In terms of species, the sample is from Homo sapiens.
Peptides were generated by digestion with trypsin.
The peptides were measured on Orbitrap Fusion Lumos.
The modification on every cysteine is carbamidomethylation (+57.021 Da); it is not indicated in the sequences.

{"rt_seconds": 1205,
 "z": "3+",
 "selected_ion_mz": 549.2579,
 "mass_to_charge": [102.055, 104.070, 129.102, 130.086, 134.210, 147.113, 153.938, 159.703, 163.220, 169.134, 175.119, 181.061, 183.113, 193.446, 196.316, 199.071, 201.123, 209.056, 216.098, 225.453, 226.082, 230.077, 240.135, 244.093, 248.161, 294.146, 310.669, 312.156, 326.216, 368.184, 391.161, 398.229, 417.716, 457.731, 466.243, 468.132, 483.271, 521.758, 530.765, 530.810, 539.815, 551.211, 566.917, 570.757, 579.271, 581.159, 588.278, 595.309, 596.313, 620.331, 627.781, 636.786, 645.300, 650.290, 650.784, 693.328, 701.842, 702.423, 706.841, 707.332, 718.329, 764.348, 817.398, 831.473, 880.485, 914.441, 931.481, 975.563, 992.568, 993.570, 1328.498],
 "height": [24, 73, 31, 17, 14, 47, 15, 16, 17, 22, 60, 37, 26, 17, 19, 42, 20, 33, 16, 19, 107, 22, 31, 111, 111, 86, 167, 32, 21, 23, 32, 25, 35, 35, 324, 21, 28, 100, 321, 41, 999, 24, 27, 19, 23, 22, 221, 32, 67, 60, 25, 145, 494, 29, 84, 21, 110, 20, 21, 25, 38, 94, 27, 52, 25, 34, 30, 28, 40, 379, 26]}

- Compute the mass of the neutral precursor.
  It comes to 1644.752 Da, via (m/z − 1.00728) × 3.

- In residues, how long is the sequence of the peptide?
  The peptide has 14 residues.

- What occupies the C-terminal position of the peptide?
  Arginine, written R.

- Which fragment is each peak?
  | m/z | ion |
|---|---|
| 175.119 | y1 |
| 620.331 | y5 |
| 310.669 | y5²⁺ |
| 368.184 | y6²⁺ |
| 417.716 | y7²⁺ |
| 931.481 | y8 |
| 466.243 | y8²⁺ |
| 530.765 | y9²⁺ |
| 588.278 | y10²⁺ |
| 645.300 | y11²⁺ |
| 701.842 | y12²⁺ |
| 244.093 | b2 |
| 718.329 | y6-NH3 |
| 817.398 | y7-NH3 |
| 457.731 | y8-NH3²⁺ |
| 521.758 | y9-H2O²⁺ |
| 579.271 | y10-H2O²⁺ |
| 636.786 | y11-NH3²⁺ |
| 693.328 | y12-NH3²⁺ |
| 226.082 | b2-H2O |
| 102.055 | a1 |
| 216.098 | a2 |
| 230.077 | internal-ND |
| 312.156 | internal-PVD |

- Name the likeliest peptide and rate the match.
  ENINDEPVDMSARR
Probability correct: 99%

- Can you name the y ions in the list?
  y1, y5, y6, y7, y8, y9, y10, y11 and y12.

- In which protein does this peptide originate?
  Transcriptional repressor p66-beta (GATAD2B, Q8WXI9), residues 98 to 111.

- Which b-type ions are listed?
  b2.